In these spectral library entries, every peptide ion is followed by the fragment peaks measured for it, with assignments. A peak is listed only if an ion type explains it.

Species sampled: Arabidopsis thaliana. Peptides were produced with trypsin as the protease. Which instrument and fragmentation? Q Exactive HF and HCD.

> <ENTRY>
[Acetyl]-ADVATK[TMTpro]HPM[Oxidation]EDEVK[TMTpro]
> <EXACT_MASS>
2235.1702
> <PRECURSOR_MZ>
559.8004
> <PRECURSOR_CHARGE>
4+
102.056  12 <imm. E> / 110.072  15 <imm. H> / 114.055  10 <b1> / 229.082  8 <b2> / 300.156  5 <a3> / 305.214  15 <cleaved tag> / 328.151  8 <b3> / 399.187  4 <b4> /
451.320  100 <y1> / 489.165  7 <int PM[Oxidation]ED> / 535.303  3 <b7++> / 550.389  12 <y2> / 618.206  3 <int PM[Oxidation]EDE> / 679.430  7 <y3> / 742.453  4 <int ATK[TMTpro]H> / 779.378  6 <b11++> /
843.898  3 <b12++> / 932.537  5 <b6>
Confidence in the match: almost certain, 99%

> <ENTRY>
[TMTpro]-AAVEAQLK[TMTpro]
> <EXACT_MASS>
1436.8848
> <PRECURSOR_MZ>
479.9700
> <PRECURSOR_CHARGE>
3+
101.072  24 <imm. Q> / 102.056  59 <imm. E> / 305.214  43 <cleaved tag> / 376.252  32 <b1> / 447.289  74 <b2> / 451.320  100 <y1> / 518.363  8 <a3> / 546.358  61 <b3> /
564.404  35 <y2> / 647.407  7 <a4> / 675.396  52 <b4> / 746.436  12 <b5>
Confidence in the match: almost certain, 99%

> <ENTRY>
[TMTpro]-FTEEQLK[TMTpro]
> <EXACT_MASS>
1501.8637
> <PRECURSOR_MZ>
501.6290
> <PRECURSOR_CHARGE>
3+
101.072  14 <imm. Q> / 102.056  45 <imm. E> / 120.081  19 <imm. F> / 213.087  3 <int TE-H2O> / 231.098  3 <int TE> / 240.098  10 <int EQ-H2O> / 241.082  8 <int EE-H2O> / 258.109  2 <int EQ> /
259.093  3 <int EE> / 305.214  25 <cleaved tag> / 424.288  11 <a1> / 451.320  100 <y1> / 452.282  35 <b1> / 525.335  3 <a2> / 535.321  18 <b2-H2O> / 553.331  25 <b2> /
564.404  31 <y2> / 654.379  9 <a3> / 664.363  4 <b3-H2O> / 675.438  8 <y3-NH3> / 682.373  43 <b3> / 692.465  3 <y3> / 783.423  5 <a4> / 811.416  17 <b4> /
911.480  2 <a5> / 939.474  6 <b5>
Confidence in the match: almost certain, 98%

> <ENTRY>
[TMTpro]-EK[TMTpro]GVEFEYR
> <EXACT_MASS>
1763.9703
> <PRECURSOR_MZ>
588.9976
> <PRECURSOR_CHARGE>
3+
102.056  29 <imm. E> / 112.087  17 <imm. R-NH3> / 120.081  24 <imm. F> / 136.076  71 <imm. Y> / 158.093  30 <y1-NH3> / 175.119  99 <y1> / 305.215  55 <cleaved tag> / 321.156  15 <y2-NH3> /
338.183  100 <y2> / 406.262  17 <a1> / 434.257  24 <b1> / 576.350  24 <b5++> / 614.294  30 <y4> / 899.425  12 <y7>
Confidence in the match: almost certain, 99%

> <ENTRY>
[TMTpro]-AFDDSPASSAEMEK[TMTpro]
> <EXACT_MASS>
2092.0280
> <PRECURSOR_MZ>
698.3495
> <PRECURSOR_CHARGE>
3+
102.055  16 <imm. E> / 238.119  22 <int SPA-H2O> / 256.129  11 <int SPA> / 305.214  34 <cleaved tag> / 376.251  25 <b1> / 451.320  100 <y1> / 523.320  15 <b2> / 580.362  55 <y2> /
638.344  16 <b3> / 711.402  33 <y3> / 753.374  45 <b4> / 822.391  47 <b5-H2O> / 840.402  99 <b5> / 1008.492  11 <b7>
Confidence in the match: almost certain, 99%

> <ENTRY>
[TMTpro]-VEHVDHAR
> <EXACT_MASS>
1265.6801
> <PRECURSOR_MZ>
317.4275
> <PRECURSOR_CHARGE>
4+
102.055  17 <imm. E> / 110.072  100 <imm. H> / 112.087  3 <imm. R-NH3> / 158.093  6 <y1-NH3> / 175.119  31 <y1> / 192.111  9 <y3++> / 209.104  3 <int HA> / 209.140  13 <int HV-CO> /
225.098  5 <int DH-CO> / 229.130  4 <y2-NH3> / 237.135  4 <int HV> / 245.462  3 <y6+++> / 246.156  25 <y2> / 249.098  22 <int EH-H2O> / 249.625  4 <y4++> / 253.093  6 <int DH> /
267.109  8 <int EH> / 290.153  2 <y5-H2O++> / 299.159  2 <y5++> / 305.214  46 <cleaved tag> / 324.131  2 <int DHA> / 335.696  3 <b3++> / 352.162  5 <int HVD> / 366.187  3 <y3-NH3> /
367.688  6 <y6++> / 376.288  16 <a1> / 383.215  34 <y3> / 404.283  24 <b1> / 423.203  4 <y7-H2O++> / 480.232  3 <y4-H2O> / 481.212  3 <y4-NH3> / 498.242  23 <y4> /
505.330  2 <a2> / 533.326  10 <b2> / 579.300  3 <y5-H2O> / 597.311  16 <y5>
Confidence in the match: almost certain, 99%